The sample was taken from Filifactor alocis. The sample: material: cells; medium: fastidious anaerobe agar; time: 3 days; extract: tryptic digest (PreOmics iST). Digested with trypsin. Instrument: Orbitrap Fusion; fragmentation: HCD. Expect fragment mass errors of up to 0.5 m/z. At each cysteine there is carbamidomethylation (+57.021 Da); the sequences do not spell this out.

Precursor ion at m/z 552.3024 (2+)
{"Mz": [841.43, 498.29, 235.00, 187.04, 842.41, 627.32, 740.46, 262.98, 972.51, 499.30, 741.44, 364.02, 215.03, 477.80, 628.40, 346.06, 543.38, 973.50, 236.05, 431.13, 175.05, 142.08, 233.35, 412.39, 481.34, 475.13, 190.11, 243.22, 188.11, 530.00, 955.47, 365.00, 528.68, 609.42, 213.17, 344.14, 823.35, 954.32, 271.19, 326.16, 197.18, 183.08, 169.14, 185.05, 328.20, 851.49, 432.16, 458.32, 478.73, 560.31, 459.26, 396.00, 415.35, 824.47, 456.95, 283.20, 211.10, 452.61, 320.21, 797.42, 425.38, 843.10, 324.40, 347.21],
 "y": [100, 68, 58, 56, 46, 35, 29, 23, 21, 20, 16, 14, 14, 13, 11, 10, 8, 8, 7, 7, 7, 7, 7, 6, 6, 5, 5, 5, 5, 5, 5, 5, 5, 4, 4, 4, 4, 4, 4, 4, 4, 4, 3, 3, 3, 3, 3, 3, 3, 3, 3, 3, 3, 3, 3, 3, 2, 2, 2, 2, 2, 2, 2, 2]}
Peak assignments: 175.05 = y1+ +R, 498.29 = y4+ +PII, 627.32 = y5+ +E, 740.46 = y6+ +L, 841.43 = y7+ +T, 972.51 = y8+ +M, 262.98 = b2+ +MM, 364.02 = b3+ +T, 271.19 = y2-NH3+, 481.34 = y4-NH3+, 823.35 = y7-H2O+, 955.47 = y8-NH3+, 477.80 = y8-H2O++, 346.06 = b3-H2O+, 235.00 = a2+, 543.38 = precursor-H2O++, 365.00 = b3+ isotope, 499.30 = y4+ isotope, 628.40 = y5+ isotope, 741.44 = y6+ isotope, 842.41 = y7+ isotope, 973.50 = y8+ isotope
Sequence: MMTLEPIIR (99%)
Modified residues: none
Chemical formula: C48H86N12O13S2
Precursor error: +2.1 ppm
Intensity explained: 70%
Bonds covered: 6 of 8
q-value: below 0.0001
From protein: Twitching motility protein (HMPREF0389_00425, D6GS69)
Protein's organism: Filifactor alocis
Neutral mass: 1102.590 Da
Stretches of unproven order: P6-I8